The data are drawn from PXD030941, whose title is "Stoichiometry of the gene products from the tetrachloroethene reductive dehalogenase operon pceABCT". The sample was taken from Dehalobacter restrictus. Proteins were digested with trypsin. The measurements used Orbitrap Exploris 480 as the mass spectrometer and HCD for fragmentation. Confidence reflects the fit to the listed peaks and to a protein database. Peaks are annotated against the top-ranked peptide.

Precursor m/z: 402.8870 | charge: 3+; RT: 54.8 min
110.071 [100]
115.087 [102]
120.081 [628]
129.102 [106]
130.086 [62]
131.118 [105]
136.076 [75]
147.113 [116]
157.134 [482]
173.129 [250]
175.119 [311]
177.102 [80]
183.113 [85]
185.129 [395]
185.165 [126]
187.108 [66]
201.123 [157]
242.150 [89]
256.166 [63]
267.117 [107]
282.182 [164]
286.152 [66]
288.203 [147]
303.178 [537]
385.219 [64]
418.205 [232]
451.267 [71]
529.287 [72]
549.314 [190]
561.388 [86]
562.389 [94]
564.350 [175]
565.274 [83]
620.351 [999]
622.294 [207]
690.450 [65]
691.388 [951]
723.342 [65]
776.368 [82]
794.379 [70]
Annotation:
120.08 imm F
173.13 a2
175.12 y1
183.11 b2-H2O
201.12 b2
282.18 b3-H2O
286.15 y2-NH3
303.18 y2
418.21 y3
565.27 y4
622.29 y5
723.34 y6
776.37 y7-H2O
794.38 y7
Call: VTVIATGFDQR, confident
Modifications: none; Chemical formula: C53H87N15O17; Bond coverage: 8 of 10; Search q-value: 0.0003; Order taken from the database: V1-T2, V3-I4